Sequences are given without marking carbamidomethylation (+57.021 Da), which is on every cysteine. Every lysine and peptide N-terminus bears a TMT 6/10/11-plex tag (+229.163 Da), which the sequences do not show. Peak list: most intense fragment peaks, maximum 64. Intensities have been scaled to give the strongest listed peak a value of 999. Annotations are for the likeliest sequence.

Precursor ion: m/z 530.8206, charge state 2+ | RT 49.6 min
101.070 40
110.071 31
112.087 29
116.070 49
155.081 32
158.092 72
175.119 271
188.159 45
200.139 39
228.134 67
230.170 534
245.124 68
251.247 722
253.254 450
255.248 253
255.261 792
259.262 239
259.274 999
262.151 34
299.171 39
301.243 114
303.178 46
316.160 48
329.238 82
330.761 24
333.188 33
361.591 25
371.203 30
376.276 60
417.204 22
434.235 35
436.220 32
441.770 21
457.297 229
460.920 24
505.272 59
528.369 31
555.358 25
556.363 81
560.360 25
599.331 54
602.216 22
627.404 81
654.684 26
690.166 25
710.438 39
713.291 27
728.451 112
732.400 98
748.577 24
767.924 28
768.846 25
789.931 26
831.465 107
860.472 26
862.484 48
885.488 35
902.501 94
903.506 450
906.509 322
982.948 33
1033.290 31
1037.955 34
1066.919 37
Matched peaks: y(1) at 175.119; y(2) at 262.151; y(3) at 333.188; y(4) at 434.235; y(5) at 505.272; y(7) at 732.400; b(1) at 329.238; b(2) at 457.297; b(3) at 556.363; b(4) at 627.404; b(5) at 728.451; y(1)-NH3 at 158.092; y(2)-NH3 at 245.124; y(3)-NH3 at 316.160; y(4)-NH3 at 417.204; b(5)-H2O at 710.438; a(1) at 301.243; a(3) at 528.369; imm Q at 101.070; imm R-NH3 at 112.087; whole tag at 230.170
Leading candidate: VQVATASR (confidence 99%)
PTMs: only the fixed ones; Formula: C42[13C]4H82N13[15N]O14; Theoretical neutral mass: 1059.6239 Da; Bonds covered: 7 of 7; Protein match: DEP domain-containing protein (MGAL_10B033962, A0A8B6E0F9); Organism: Mytilus galloprovincialis; Stretches of unproven order: none

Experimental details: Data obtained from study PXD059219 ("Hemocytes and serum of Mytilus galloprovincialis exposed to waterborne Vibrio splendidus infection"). Sampled organism(s): Mytilus galloprovincialis. Mediterranean mussels were challenged with waterborne Vibrio splendidus for 24 hours and hemolymph proteomes were compared with unchallenged controls. Hemocytes and serum were analysed separately, each as a TMT 10-plex of 5 control and 5 infected pools, fractionated into 8 high-pH fractions. Experimental condition: run type: fraction series; material: hemocytes; tmt mix: 5 control and 5 Vibrio splendidus infected pools; fraction: high pH fraction 5. The proteins underwent trypsin digestion. Mass spectrometer used: LTQ Orbitrap Elite.